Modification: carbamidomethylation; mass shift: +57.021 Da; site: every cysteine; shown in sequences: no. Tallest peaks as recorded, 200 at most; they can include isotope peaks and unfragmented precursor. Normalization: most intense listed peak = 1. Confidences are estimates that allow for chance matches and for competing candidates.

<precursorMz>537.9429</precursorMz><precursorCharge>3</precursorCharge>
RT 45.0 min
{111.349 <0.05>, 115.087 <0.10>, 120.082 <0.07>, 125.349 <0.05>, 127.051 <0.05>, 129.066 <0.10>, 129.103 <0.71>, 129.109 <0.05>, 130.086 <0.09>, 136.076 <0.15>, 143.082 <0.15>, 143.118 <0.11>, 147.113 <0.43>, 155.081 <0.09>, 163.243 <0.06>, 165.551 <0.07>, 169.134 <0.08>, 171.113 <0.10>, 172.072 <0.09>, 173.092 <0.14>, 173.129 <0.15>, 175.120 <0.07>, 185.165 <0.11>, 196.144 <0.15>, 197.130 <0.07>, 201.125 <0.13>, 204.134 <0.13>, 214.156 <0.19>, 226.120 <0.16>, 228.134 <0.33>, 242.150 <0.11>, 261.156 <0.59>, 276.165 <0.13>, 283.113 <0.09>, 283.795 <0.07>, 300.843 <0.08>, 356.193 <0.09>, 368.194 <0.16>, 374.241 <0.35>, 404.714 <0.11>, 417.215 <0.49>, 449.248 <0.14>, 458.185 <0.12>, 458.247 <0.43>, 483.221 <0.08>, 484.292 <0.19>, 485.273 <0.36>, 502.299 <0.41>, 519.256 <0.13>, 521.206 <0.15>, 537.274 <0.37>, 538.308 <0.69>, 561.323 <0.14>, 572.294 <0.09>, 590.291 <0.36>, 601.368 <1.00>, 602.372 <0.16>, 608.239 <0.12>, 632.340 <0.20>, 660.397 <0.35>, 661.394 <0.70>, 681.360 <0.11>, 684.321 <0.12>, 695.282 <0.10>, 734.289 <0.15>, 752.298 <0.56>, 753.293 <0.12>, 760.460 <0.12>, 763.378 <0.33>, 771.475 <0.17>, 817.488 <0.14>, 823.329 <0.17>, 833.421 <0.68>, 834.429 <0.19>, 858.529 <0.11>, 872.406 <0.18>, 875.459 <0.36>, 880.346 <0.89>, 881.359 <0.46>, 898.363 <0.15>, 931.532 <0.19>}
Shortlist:
1. EASNHSSGAGLVQINK - 0.90
Modifications: none; Elemental formula: C66H110N22O25; Mass error: +3.5 ppm; Cleavages seen: 7 of 15; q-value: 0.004; Protein: Cation-dependent mannose-6-phosphate receptor (M6pr, P24668); Organism: Mus musculus
Explained peaks: 147.113 y1 | 261.156 y2 | 374.241 y3 | 502.299 y4 | 601.368 y5 | 771.475 y7 | 898.363 b10 | 129.103 y1-H2O | 130.086 y1-NH3 | 484.292 y4-H2O | 485.273 y4-NH3 | 521.206 b5-H2O | 608.239 b6-H2O | 695.282 b7-H2O | 752.298 b8-H2O | 823.329 b9-H2O | 173.092 a2 | 242.150 internal AGL | 356.193 internal QIN | 602.372 y5 M+1

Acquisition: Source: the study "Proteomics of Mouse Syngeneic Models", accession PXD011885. The sample was obtained from Mus musculus. Recorded for this sample: strain: RENCA; tumor type: renal cancer; extract: membrane-enriched fraction. Protein cleavage by trypsin. The instrument in this experiment was Q Exactive; ions were fragmented by HCD.